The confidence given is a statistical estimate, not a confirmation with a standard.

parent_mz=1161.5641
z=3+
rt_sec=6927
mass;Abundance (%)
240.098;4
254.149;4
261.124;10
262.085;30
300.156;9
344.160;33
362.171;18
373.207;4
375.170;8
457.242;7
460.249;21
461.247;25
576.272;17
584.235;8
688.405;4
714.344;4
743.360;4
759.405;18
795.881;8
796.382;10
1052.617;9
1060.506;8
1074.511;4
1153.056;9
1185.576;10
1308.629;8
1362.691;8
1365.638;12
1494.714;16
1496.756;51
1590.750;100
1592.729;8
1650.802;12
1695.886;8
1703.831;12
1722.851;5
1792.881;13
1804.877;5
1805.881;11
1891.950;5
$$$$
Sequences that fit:
#1 NM(ox)ITGTSQADC(cam)AVLIVAAGVGEFEAGISKN(deam)GQTR | 90%
Error: -3.2 ppm; Share of listed intensity explained: 29%; Cleavages seen: 8 of 33; Precursor neutral mass: 3481.670 Da; Stretches of unproven order: N1-M2, T4-I15, G19-V20, G21-K29, G31-R34
Annotated peaks: {"262.085": "b2", "362.171": "M(ox)IT internal", "373.207": "ITGT internal", "375.170": "b3", "461.247": "y4", "576.272": "y5", "1494.714": "y14", "1650.802": "y16", "1703.831": "y17-H2O", "1792.881": "y18", "1891.950": "y19"}

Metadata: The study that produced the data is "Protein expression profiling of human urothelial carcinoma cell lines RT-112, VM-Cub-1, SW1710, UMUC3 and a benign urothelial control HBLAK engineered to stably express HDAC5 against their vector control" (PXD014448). Material from Homo sapiens was analysed. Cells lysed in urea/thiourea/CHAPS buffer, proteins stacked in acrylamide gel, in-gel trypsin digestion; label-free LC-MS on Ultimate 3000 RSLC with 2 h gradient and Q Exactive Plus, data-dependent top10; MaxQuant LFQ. Sample details: strain: UM-UC-3; material: cultured cells; genotype: HDAC5 overexpression (lentiviral); health: urothelial carcinoma; medium: DMEM GlutaMAX with 10% fetal calf serum. Proteins were digested with trypsin. The method of fragmentation was HCD.